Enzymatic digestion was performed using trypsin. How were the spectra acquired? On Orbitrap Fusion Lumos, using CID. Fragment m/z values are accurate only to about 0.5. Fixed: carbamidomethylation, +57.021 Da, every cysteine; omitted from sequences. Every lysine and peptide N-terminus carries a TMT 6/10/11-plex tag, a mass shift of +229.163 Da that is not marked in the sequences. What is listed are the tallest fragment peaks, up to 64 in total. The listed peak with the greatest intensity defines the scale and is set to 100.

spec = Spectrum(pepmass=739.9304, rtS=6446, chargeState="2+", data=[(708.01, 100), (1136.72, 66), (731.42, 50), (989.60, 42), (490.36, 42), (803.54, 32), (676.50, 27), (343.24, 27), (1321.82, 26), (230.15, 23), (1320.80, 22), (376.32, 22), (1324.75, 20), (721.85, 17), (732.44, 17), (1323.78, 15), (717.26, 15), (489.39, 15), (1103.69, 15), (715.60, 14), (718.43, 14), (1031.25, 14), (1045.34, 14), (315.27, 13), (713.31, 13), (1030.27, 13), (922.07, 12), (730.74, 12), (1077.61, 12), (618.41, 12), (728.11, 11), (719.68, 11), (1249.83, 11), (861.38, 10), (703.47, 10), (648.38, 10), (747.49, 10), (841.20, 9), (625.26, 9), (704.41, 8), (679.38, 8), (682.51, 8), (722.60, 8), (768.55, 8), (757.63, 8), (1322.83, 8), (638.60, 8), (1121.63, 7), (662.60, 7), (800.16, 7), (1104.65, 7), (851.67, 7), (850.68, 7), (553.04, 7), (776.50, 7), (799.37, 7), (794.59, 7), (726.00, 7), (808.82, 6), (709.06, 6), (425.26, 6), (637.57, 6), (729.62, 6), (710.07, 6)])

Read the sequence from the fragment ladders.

The neutral mass of the precursor (m/z 739.9304, 2+) is 1477.846 Da.

y ions: C-terminus first, starting mass water plus a proton (19.018):
y1 376.32: +357.30 = K(+229.16)
y3 618.41: +242.09 = possibly E + L/I, or N + Q (order not shown)
y4 732.44: +114.03 = N
y5 803.54: +71.10 = A
y6 989.60: +186.06 = W
y7 1136.72: +147.12 = F
Difference between MH+ and the last y ion: 342.13 = L/I with the terminal +229.16

From a start of one proton (1.007), the b ions read from the N-terminal end:
b1 343.24: +342.23 = L/I with the terminal +229.16
b3 676.50: +333.26 = possibly F + W, or M(+15.99) + W (order not shown)
b4 747.49: +70.99 = A
b 1103.69: +356.20 = a gap that this step does not resolve
From the end of the b ladder to the whole peptide (MH+, less water): 357.15 = K(+229.16)

These singly charged ions give only part of the sequence: LFWAN[242.09 Da]K. I and L are not distinguished.

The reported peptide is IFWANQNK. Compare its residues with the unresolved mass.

QN weighs 242.102, for the gap of 242.09.
Peptide mass: 1477.845 Da (calculated).

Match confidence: 0.99
Identified fragments: a1 315.27; b1 343.24; y1 376.32; y2 or b2 490.36; y3 618.41; a3 648.38; b3 676.50; b4-H2O 729.62; p-H2O 2+ 731.42; y4 732.44; b4 747.49; y5 803.54; y6 989.60; b7 1103.69; b7 iso1 1104.65; y7 1136.72